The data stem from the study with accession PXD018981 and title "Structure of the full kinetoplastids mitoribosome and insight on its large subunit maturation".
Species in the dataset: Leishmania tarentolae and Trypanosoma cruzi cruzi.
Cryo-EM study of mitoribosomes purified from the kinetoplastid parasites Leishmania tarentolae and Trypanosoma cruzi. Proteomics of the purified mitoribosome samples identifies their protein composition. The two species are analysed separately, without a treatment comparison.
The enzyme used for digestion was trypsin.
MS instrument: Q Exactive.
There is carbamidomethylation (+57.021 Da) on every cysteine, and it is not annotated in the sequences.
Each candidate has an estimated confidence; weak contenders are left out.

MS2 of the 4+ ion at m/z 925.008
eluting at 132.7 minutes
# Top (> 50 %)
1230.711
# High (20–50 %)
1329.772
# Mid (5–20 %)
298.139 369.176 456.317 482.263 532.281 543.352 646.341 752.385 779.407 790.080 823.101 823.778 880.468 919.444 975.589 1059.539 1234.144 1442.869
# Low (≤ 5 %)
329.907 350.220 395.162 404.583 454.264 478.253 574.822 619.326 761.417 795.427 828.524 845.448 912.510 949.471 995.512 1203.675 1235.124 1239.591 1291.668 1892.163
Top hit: APAELKGASTHLDQGIVATEQHLVPSAFATLSPIVK
How sure: 90%
Also possible: none close
Formula: C166H270N44O51
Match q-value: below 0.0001
Protein's organism: Leishmania tarentolae
Precursor neutral mass: 3696.003 Da
Order taken from the database: A1-E4, K6-H11, L12-D13, Q14-I16, V17-A18, T19-E20, P25-A27, A29-L31, P33-K36
Matched peaks: 298.14 (int PAE); 350.22 (int HLV); 369.18 (b4); 454.26 (a5); 456.32 (y4); 482.26 (b5); 532.28 (b11^2); 543.35 (y5); 646.34 (b13^2); 752.39 (b22^3); 790.08 (b23^3); 795.43 (b16^2); 823.10 (b24^3); 828.52 (y8); 880.47 (b18^2); 975.59 (y9); 995.51 (b20^2); 1059.54 (b21^2); 1203.68 (y23^2); 1230.71 (y12); 1234.14 (b24^2); 1291.67 (b13); 1329.77 (y13); 1442.87 (y14)